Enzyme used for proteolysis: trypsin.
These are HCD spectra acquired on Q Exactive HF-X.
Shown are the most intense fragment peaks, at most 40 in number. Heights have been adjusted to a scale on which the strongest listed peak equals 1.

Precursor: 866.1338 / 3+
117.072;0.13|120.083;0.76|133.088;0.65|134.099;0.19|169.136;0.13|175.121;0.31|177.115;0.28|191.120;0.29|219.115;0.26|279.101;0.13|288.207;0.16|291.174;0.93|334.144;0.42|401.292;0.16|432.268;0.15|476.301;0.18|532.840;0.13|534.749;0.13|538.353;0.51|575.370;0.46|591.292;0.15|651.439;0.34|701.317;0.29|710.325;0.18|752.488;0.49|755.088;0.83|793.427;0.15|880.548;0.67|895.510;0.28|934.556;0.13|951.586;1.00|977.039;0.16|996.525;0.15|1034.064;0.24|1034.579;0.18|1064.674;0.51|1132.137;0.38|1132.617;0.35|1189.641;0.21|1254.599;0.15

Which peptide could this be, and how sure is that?
* FADPVNYHSESATLLAQTIHLLR | 99%

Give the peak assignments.
m/z 120.083: F immonium
m/z 175.121: y1
m/z 191.120: a2
m/z 219.115: b2
m/z 288.207: y2
m/z 334.144: b3
m/z 401.292: y3
m/z 432.268: y7-NH3++
m/z 476.301: y8++
m/z 532.840: y9++
m/z 538.353: y4
m/z 651.439: y5
m/z 701.317: b13-H2O++
m/z 710.325: b13++
m/z 752.488: y6
m/z 755.088: y20+++
m/z 793.427: y21+++
m/z 880.548: y7
m/z 895.510: y16++
m/z 934.556: y8-NH3
m/z 951.586: y8
m/z 977.039: y17++
m/z 1034.064: y18++
m/z 1064.674: y9
m/z 1132.137: y20++
m/z 1189.641: y21++